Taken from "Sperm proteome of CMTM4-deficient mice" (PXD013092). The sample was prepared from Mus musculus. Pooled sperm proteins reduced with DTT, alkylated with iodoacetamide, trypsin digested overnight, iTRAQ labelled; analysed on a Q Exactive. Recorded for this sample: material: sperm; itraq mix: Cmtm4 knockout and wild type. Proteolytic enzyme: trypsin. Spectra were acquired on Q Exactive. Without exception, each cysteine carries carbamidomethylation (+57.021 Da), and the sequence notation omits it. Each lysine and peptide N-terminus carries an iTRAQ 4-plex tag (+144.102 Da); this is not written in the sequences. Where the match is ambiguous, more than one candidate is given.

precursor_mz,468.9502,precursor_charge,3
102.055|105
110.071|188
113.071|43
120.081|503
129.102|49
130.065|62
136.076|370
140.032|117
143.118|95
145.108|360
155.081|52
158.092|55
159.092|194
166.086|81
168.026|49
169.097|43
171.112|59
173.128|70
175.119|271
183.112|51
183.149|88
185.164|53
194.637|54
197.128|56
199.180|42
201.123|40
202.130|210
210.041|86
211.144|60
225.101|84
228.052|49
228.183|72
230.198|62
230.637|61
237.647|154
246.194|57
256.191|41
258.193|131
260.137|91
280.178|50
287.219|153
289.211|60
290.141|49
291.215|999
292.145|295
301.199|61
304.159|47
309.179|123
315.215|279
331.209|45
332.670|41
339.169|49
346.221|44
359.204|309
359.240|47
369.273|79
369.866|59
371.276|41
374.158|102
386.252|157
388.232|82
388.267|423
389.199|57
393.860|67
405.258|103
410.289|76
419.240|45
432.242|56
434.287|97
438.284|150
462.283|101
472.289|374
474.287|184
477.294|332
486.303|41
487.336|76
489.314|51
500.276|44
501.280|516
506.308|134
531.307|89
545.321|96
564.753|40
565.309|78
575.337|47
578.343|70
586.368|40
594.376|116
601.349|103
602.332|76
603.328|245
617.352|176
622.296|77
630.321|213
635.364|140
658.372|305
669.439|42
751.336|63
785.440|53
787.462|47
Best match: DVLMISLTPK (near certain)
Modified residues: only the fixed ones | Calculated mass: 1403.8302 Da | Mass error: -1.0 ppm | Bonds covered: 7 of 9 | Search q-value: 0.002 | Measured neutral mass: 1403.829 Da | Order not fixed by the main ion series: I5-L7
Marked peaks:
intact tag	145.108
y2²⁺	194.637
b1	260.137
y1	291.215
a2	331.209
b2	359.204
y2	388.267
b3	472.289
y3	489.314
a4	575.337
b4	603.328
b6-H2O	785.440